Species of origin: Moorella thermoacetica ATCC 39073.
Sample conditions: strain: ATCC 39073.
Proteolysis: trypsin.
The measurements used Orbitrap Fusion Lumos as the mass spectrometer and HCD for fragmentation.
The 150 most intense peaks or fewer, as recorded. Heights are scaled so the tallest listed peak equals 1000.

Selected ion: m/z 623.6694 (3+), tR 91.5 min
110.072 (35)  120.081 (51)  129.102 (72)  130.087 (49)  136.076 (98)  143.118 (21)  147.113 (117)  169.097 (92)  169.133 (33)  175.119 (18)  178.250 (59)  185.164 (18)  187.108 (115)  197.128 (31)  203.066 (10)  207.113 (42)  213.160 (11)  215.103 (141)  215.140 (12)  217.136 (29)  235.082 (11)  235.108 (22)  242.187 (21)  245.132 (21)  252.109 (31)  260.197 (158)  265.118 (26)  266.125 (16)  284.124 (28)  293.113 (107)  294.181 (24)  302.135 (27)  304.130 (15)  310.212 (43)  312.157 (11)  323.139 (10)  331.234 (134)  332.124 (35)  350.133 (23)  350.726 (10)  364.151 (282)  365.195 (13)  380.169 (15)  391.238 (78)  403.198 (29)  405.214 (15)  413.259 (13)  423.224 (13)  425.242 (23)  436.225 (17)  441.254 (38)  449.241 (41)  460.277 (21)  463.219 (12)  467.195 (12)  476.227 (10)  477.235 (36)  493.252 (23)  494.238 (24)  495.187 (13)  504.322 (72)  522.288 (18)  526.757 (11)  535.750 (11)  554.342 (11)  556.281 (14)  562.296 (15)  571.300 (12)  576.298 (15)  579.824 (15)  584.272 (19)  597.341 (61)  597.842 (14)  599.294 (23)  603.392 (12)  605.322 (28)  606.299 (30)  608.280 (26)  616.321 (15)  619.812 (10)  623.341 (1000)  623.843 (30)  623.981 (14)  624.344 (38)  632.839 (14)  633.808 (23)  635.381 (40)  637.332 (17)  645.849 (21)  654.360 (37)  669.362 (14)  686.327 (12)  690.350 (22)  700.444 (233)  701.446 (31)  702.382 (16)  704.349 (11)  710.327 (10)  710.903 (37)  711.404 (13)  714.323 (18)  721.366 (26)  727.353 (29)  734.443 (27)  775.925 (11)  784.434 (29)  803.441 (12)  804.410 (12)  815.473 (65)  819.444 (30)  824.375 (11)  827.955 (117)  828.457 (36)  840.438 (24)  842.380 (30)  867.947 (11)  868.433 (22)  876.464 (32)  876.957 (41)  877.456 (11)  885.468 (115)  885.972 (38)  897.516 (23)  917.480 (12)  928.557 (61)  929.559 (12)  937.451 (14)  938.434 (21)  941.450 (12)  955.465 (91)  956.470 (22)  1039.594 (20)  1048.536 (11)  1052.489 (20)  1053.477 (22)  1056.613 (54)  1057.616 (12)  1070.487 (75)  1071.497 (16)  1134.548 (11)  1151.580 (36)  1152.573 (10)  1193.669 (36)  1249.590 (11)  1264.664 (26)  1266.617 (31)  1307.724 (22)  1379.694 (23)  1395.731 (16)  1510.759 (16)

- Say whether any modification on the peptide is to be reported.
  No.

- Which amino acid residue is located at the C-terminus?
  It is lysine (K).

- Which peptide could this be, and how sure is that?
  VDSFLNHQIDPVLMLK - 99%

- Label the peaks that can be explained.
  110.072 (immonium H), 120.081 (immonium F), 129.102 (y1-H2O), 130.087 (y1-NH3), 147.113 (y1), 169.133 (internal-PV-CO), 185.164 (internal-VL-CO), 187.108 (a2), 197.128 (internal-PV), 203.066 (internal-DS), 207.113 (internal-SF-CO), 213.160 (internal-VL), 215.103 (b2), 217.136 (internal-LM-CO), 235.108 (internal-SF), 242.187 (y2-H2O), 245.132 (internal-LM), 252.109 (internal-NH), 260.197 (y2), 266.125 (internal-HQ), 284.124 (b3-H2O), 302.135 (b3), 310.212 (internal-PVL), 312.157 (internal-DPV), 350.726 (y6++), 365.195 (internal-LNH), 380.169 (internal-NHQ), 391.238 (y3), 425.242 (internal-IDPV), 441.254 (internal-PVLM), 463.219 (internal-DSFL), 493.252 (internal-LNHQ), 494.238 (internal-HQID), 504.322 (y4), 554.342 (internal-PVLML), 597.341 (y10++), 597.842 (y10++ 13C), 603.392 (y5), 633.808 (b11++), 645.849 (y11-NH3++), 654.360 (y11++), 700.444 (y6), 701.446 (y6 13C), 710.903 (y12++), 711.404 (y12++ 13C), 775.925 (y13-NH3++), 784.434 (y13++), 815.473 (y7), 819.444 (y14-NH3++), 827.955 (y14++), 828.457 (y14++ 13C), 876.464 (y15-H2O++), 876.957 (y15-NH3++), 877.456 (y15-NH3++ 13C), 885.468 (y15++), 885.972 (y15++ 13C), 928.557 (y8), 929.559 (y8 13C), 941.450 (b8), 1039.594 (y9-NH3), 1056.613 (y9), 1057.616 (y9 13C), 1193.669 (y10), 1249.590 (b11-NH3), 1266.617 (b11), 1307.724 (y11)
Likely also present: EGYYVLVEFK/2 at m/z 623.82, with 294.181 (y2), 350.133 (b3), 423.224 (y3), 635.381 (y5), 734.443 (y6)